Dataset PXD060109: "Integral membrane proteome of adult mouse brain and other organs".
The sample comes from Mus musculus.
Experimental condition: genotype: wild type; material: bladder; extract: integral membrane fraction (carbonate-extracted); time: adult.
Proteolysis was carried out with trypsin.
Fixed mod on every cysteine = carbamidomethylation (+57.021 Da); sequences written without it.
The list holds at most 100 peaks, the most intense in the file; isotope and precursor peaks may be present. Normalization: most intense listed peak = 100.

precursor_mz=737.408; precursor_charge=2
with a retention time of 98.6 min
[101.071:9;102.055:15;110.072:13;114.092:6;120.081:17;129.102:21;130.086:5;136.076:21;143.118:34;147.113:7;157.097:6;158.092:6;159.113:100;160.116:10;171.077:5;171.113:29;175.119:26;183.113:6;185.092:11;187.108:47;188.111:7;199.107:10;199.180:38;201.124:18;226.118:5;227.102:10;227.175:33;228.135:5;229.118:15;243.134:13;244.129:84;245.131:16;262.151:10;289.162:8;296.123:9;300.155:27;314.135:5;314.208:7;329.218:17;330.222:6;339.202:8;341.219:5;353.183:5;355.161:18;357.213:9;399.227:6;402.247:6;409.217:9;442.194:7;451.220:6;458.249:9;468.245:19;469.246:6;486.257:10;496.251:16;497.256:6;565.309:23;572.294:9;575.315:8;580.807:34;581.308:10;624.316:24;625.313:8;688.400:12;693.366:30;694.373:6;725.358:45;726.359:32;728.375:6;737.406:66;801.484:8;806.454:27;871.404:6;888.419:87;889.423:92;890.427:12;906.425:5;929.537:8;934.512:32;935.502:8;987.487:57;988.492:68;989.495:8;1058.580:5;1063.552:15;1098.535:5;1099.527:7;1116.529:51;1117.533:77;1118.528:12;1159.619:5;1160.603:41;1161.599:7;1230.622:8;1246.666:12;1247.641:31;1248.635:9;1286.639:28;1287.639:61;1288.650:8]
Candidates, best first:
1) LLSPEQLQYLNR, 0.99
Elemental formula: C66H108N18O20
Calculated monoisotopic mass: 1472.7987 Da
Backbone bonds with an ion: 10 of 11
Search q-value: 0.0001
Source protein: Xaa-Pro aminopeptidase 2 (Xpnpep2, B1AVD1)
Protein's organism: Mus musculus
Neutral mass: 1472.801 Da
Ions assigned: 737.406 -> precursor++, 1160.603 -> y9, 199.180 -> a2, 580.807 -> y9++, 227.175 -> b2, 934.512 -> y7, 1247.641 -> y10, 693.366 -> y5, 806.454 -> y6, 175.119 -> y1, 624.316 -> y10++, 565.309 -> y4, 136.076 -> Y immonium, 468.245 -> int. PEQL, 355.161 -> int. PEQ, 102.055 -> E immonium, 1063.552 -> y8, 581.308 -> y9++ M+1, 572.294 -> y9-NH3++, 1248.635 -> y10 M+1, 101.071 -> Q immonium, 296.123 -> int. SPE-H2O, 1230.622 -> y10-NH3, 289.162 -> y2, 314.208 -> b3, 442.194 -> int. SPEQ, 1161.599 -> y9 M+1, 158.092 -> y1-NH3, 469.246 -> int. PEQL M+1, 402.247 -> y3, 694.373 -> y5 M+1, 314.135 -> int. SPE
Likely interfering peptide: SVGLEVYTQSFSR [z=2] - 187.108 -> b2, 244.129 -> b3, 262.151 -> y2, 357.213 -> b4, 409.217 -> y3, 486.257 -> b5, 496.251 -> y4, 725.358 -> y6, 888.419 -> y7, 987.487 -> y8, 1116.529 -> y9, 1286.639 -> y11